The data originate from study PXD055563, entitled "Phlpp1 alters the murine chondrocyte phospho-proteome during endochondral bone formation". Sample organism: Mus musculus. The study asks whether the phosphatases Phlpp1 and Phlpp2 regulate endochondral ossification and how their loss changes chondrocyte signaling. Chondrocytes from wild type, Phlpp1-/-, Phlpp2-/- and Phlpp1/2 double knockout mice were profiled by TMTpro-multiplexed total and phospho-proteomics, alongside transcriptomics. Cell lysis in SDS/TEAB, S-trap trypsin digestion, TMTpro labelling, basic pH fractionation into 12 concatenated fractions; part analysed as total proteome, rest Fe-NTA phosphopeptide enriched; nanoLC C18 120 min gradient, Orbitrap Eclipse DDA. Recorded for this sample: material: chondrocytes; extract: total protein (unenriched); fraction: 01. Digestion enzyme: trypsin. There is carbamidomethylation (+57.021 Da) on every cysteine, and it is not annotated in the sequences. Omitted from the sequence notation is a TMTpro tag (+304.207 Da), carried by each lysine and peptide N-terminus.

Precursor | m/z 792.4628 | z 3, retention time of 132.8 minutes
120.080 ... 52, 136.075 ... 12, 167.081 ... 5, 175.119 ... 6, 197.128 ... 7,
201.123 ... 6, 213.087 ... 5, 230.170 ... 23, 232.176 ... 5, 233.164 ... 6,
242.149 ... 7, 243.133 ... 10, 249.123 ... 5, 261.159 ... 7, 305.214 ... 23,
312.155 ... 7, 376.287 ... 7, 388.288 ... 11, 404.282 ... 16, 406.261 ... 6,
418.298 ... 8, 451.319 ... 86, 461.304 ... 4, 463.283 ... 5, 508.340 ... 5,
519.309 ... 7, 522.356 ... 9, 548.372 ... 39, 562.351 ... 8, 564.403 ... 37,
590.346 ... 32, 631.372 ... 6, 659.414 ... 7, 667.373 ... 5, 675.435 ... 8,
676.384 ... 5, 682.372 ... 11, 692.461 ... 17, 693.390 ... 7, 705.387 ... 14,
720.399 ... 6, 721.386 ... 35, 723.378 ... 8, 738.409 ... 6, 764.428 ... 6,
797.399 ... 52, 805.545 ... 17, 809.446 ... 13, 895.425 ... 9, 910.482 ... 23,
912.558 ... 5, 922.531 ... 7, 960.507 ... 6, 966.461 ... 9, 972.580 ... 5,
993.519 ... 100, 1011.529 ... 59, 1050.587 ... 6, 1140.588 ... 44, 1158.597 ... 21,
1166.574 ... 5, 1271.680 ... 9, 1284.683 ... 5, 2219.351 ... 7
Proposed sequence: TFEDITFLEAVIQLK, 0.99
PTMs: only the fixed ones | Formula: C99[13C]14H181N19[15N]4O31 | Explained intensity: 59% | Bond coverage: 11 of 14 | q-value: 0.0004 | Protein: Receptor-interacting serine/threonine-protein kinase 2 (Ripk2, P58801) | Residues: 296-310
Labelled peaks: 451.32 (y1); 564.40 (y2); 692.46 (y3); 805.55 (y4); 406.26 (b1); 682.37 (b3); 797.40 (b4); 910.48 (b5); 1011.53 (b6); 1158.60 (b7); 1271.68 (b8); 675.44 (y3-NH3); 993.52 (b6-H2O); 1140.59 (b7-H2O); 233.16 (int(FL-CO)); 242.15 (int(IQ)); 243.13 (int(LE)); 249.12 (int(TF)); 261.16 (int(FL)); 120.08 (Imm-F); 305.21 (intact tag)